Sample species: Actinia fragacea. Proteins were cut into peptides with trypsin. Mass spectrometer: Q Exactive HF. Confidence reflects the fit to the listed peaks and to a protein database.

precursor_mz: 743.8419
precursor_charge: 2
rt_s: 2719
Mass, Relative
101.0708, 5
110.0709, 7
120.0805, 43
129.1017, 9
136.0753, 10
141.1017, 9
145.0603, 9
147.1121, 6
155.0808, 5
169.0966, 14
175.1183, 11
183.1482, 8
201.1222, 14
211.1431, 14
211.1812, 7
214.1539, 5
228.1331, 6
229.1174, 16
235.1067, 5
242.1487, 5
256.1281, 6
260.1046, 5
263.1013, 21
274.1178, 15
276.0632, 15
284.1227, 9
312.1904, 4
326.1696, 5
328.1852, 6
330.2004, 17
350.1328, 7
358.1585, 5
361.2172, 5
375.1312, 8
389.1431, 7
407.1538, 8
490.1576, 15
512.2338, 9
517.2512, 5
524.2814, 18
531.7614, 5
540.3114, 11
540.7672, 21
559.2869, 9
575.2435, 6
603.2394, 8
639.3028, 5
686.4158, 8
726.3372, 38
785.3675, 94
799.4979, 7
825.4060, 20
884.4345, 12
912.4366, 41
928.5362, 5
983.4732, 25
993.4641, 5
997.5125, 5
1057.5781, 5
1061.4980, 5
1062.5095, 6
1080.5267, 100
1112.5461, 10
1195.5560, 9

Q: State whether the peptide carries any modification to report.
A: Yes. To be listed: carbamidomethylation on C2.

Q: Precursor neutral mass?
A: 1485.669 Da. Working: subtract the proton mass 1.00728 from the m/z, then multiply by 2.

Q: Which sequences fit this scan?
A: DC[+57.0215]VDLVPGNPGMGR (0.99)

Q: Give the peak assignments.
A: 175.1183: y_1 +R | 517.2512: y_5 | 785.3675: y_8 +PGN | 884.4345: y_9 +V | 997.5125: y_10 +L | 1112.5461: y_11 +D | 276.0632: b_2 +DC[+57.0215] | 375.1312: b_3 +V | 490.1576: b_4 +D | 603.2394: b_5 +L | 575.2435: a_5 | 328.1852: int. VDL

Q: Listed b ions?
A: b2, b3, b4 and b5.